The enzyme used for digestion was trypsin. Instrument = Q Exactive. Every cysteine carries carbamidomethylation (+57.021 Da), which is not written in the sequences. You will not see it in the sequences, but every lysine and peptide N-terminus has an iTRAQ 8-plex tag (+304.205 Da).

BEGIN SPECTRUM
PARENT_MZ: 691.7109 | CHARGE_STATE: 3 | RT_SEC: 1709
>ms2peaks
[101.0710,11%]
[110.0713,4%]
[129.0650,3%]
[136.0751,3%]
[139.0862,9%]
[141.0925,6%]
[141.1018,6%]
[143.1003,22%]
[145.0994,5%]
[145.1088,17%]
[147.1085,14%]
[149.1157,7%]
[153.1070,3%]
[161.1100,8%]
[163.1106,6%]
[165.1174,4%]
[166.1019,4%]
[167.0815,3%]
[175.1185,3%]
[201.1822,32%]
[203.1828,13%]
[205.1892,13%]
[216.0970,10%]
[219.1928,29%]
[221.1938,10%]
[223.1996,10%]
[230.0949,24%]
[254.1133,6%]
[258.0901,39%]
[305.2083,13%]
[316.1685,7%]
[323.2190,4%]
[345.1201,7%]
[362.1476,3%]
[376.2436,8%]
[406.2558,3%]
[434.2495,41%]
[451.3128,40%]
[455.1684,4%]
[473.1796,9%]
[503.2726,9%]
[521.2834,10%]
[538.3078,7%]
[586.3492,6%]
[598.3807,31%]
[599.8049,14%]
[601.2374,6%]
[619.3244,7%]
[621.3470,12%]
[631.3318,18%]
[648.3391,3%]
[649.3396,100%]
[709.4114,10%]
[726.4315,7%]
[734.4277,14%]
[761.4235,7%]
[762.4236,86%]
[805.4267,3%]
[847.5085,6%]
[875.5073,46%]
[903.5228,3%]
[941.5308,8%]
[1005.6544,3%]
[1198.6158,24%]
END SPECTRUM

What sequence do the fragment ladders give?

Precursor record: m/z 691.7109 | charge 3+ | neutral mass 2072.111 Da.

y ladder, read from the C-terminal end, beginning with water plus a proton (19.018):
y1 451.3128: +432.2950 = K(+304.21)
y2 598.3807: +147.0679 = F
y3 726.4315: +128.0508 = Q
y5 941.5308: +215.0993 = a gap, perhaps N + T, or Q + S
y7 1198.6158: +257.0850 = a gap, perhaps C(+57.02) + P, or E + Q
From the last y ion to the intact peptide (MH+): 874.50 = residues left unassigned

b series, N-terminal end first, starting from the mass of a proton (1.007):
b1 434.2495: +433.2422 = E with the terminal +304.21
b2 521.2834: +87.0339 = S
b3 649.3396: +128.0562 = Q
b4 762.4236: +113.0840 = L/I
b5 875.5073: +113.0837 = L/I

What the steps support is ESQLL<257.0850><215.0993>QFK; they leave the rest open. Any L could be I.

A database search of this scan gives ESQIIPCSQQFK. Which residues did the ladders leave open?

The gap of 257.0850 is PC(cam), calculated 257.083.
The gap of 215.0993 is SQ, calculated 215.091.
The peptide's calculated mass is 2072.119 Da.

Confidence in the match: 99%
Annotation: 451.3128: y1 | 598.3807: y2 | 726.4315: y3 | 941.5308: y5 | 1198.6158: y7 | 599.8049: y7^2+ | 434.2495: b1 | 521.2834: b2 | 649.3396: b3 | 762.4236: b4 | 875.5073: b5 | 709.4114: y3-NH3 | 503.2726: b2-H2O | 631.3318: b3-H2O | 406.2558: a1 | 621.3470: a3 | 734.4277: a4 | 847.5085: a5 | 216.0970: int SQ | 230.0949: int PC-CO | 258.0901: int PC | 345.1201: int PCS | 473.1796: int PCSQ | 601.2374: int PCSQQ | 101.0710: immonium Q | 305.2083: intact tag